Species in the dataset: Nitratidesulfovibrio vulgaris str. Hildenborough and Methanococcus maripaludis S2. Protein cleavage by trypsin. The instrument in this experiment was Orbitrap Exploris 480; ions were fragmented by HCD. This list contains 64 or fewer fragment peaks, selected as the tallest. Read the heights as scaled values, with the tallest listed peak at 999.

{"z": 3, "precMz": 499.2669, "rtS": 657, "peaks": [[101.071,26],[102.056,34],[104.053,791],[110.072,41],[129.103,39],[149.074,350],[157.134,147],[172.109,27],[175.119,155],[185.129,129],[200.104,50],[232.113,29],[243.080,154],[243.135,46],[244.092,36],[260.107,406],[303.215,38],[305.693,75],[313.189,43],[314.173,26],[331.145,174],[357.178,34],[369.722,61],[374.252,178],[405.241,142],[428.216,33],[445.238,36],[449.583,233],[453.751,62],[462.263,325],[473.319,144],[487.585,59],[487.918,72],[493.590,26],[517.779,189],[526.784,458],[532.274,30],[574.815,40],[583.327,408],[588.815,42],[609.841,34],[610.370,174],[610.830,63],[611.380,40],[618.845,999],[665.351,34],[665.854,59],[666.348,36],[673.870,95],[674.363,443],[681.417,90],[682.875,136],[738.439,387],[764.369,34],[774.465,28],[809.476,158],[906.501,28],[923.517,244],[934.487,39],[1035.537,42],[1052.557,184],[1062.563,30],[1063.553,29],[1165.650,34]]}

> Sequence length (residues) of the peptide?
The peptide is 14 residues long.

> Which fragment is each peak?
175.119 y1 +R, 303.215 y2 +K, 374.252 y3 +A, 473.319 y4 +V, 305.693 y5(2+) +H, 681.417 y6 +A, 738.439 y7 +G, 369.722 y7(2+), 809.476 y8 +A, 405.241 y8(2+), 923.517 y9 +N, 462.263 y9(2+), 1052.557 y10 +E, 526.784 y10(2+), 1165.650 y11 +L, 583.327 y11(2+), 618.845 y12(2+) +A, 682.875 y13(2+) +Q, 260.107 b2 +MQ, 331.145 b3 +A, 906.501 y9-NH3, 453.751 y9-NH3(2+), 1035.537 y10-NH3, 517.779 y10-H2O(2+), 574.815 y11-NH3(2+), 609.841 y12-H2O(2+), 673.870 y13-H2O(2+), 674.363 y13-NH3(2+), 243.080 b2-NH3, 232.113 a2, 493.590 prec-NH3(3+), 157.134 internal-AL-CO, 172.109 internal-QA-CO, 185.129 internal-AL, 200.104 internal-QA, 243.135 internal-LE, 244.092 internal-EN, 313.189 internal-QAL, 314.173 internal-ALE, 357.178 internal-LEN, 428.216 internal-ALEN, 101.071 Q immonium, 102.056 E immonium, 104.053 M immonium, 110.072 H immonium

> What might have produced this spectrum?
MQALENAGAHVAKR
Confidence: confident

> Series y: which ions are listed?
y1, y2, y3, y4, y5, y6, y7, y8, y9, y10, y11, y12 and y13.